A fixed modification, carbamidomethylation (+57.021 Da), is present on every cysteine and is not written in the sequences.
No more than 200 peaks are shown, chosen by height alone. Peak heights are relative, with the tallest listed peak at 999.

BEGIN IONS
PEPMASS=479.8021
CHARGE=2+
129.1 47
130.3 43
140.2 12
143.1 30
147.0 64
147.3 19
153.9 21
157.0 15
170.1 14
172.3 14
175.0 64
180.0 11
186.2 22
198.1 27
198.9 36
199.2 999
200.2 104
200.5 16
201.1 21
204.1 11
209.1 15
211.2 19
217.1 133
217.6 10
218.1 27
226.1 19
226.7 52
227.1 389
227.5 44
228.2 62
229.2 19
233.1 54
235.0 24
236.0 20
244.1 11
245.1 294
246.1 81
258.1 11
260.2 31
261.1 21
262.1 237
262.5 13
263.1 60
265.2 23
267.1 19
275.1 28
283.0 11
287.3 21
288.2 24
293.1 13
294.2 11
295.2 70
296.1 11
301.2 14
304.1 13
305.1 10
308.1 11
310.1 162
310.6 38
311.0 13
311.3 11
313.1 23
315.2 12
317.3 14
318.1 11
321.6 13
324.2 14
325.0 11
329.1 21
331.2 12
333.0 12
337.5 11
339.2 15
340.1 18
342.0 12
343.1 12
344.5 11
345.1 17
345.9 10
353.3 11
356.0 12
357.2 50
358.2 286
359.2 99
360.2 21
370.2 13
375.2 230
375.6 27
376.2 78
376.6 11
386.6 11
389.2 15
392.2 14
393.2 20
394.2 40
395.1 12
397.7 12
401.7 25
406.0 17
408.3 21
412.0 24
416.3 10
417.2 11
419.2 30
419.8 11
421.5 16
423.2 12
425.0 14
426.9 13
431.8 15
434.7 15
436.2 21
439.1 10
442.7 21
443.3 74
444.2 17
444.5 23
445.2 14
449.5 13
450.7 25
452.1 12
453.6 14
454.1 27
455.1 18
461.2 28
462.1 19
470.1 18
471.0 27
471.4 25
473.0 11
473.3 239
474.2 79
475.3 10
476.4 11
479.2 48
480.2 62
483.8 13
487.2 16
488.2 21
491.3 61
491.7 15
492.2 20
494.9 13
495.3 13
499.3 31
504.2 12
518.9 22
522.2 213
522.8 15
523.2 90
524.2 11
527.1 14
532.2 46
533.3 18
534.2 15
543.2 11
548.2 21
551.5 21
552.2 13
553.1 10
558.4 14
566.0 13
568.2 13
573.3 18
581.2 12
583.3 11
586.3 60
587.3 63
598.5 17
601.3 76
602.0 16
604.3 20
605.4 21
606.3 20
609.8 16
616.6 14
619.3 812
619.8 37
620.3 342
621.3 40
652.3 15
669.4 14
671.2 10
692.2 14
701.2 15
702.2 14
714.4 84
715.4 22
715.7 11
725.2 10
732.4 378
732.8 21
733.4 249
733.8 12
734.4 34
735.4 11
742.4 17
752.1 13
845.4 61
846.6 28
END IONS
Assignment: LIIPFLDK
Match probability: 0.99
Modified residues: none; Theoretical neutral mass: 957.5899 Da; Precursor mass error: -0.3 ppm; Share of listed intensity explained: 48%; Bonds covered: 7 of 7; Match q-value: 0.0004; Protein: SPFH domain, Band 7 family protein (Tery_1952, Q113W9); Position in protein: 49-56; Residues the ladder does not order: none
Fragment annotation:
y1: 147.0
a2: 199.2
b2: 227.1
y2-NH3: 245.1
y2: 262.1
y5²⁺: 310.1
y3-H2O: 357.2
y3-NH3: 358.2
y3-NH3 13C: 359.2
y3: 375.2
b4-H2O: 419.2
y4: 522.2
y5-H2O: 601.3
y5: 619.3
y6-H2O: 714.4
y6: 732.4
y7: 845.4
y7 13C: 846.6

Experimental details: Taxon: Trichodesmium erythraeum IMS101. Sample conditions: strain: IMS101. Enzyme used for proteolysis: trypsin. Recorded on Orbitrap Fusion. Expect fragment mass errors of up to 0.5 m/z.